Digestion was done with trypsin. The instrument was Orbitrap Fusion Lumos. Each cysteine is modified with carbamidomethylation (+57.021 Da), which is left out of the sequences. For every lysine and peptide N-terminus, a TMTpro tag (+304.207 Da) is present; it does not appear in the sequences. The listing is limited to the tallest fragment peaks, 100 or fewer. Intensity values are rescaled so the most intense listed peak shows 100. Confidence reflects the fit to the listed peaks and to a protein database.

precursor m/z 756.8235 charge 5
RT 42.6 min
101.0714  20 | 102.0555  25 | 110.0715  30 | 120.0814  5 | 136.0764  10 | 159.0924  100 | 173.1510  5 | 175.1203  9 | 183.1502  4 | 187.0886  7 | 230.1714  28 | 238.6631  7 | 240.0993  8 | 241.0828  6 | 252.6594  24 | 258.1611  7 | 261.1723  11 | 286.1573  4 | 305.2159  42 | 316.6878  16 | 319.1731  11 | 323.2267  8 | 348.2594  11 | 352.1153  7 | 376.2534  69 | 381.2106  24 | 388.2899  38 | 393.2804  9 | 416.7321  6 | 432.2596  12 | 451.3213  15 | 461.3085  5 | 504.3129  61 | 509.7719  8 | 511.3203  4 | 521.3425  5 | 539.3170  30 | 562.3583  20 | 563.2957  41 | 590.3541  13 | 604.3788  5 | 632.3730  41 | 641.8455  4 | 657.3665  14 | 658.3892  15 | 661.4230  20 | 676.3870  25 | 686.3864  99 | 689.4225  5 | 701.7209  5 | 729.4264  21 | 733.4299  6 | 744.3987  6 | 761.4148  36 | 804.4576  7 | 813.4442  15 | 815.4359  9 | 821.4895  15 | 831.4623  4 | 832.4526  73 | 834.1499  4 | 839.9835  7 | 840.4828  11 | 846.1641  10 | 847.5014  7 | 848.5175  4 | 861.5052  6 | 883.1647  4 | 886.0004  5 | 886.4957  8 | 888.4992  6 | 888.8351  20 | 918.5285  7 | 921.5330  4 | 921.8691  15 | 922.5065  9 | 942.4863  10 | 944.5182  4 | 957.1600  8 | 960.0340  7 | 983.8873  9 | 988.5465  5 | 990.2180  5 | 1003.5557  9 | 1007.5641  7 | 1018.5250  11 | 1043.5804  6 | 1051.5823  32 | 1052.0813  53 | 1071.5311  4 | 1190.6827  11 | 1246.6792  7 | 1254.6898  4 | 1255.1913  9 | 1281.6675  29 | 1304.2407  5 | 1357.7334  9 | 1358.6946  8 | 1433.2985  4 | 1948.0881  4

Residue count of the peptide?
It has 25 residues.

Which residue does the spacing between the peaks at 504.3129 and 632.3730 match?
The spacing of 128.0601 matches glutamine (Q), whose residue mass is 128.0586.

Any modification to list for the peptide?
None to report.

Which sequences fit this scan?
{"AQQEAWVEKPSFGKPLEEHLMISGR": "99%"}

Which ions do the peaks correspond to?
| m/z | ion |
|---|---|
| 101.07 | immonium Q |
| 102.06 | immonium E |
| 110.07 | immonium H |
| 120.08 | immonium F |
| 159.09 | immonium W |
| 175.12 | y1 |
| 258.16 | internal WV-CO |
| 286.16 | internal WV |
| 305.22 | whole tag |
| 319.17 | y3 |
| 348.26 | a1 |
| 376.25 | b1 |
| 432.26 | y4 |
| 504.31 | b2 |
| 562.36 | internal EK |
| 563.30 | y5 |
| 604.38 | a3 |
| 632.37 | b3 |
| 661.42 | internal VEK |
| 676.39 | y6 |
| 761.41 | b4 |
| 804.46 | a5 |
| 813.44 | y7 |
| 815.44 | b5-NH3 |
| 821.49 | internal PSFGK |
| 831.46 | b9-NH3++ |
| 832.45 | b5 |
| 839.98 | b9++ |
| 840.48 | b9++ 13C |
| 847.50 | internal WVEK |
| 886.00 | y13++ |
| 886.50 | y13++ 13C |
| 888.50 | b10++ |
| 921.53 | y19+++ |
| 942.49 | y8 |
| 1018.53 | b6 |
| 1051.58 | y16++ |
| 1052.08 | y16++ 13C |
| 1071.53 | y9 |
| 1281.67 | y11 |

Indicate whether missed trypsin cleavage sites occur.
Missed sites: 0.

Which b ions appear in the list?
b1, b2, b3, b4, b5, b6, b9 and b10.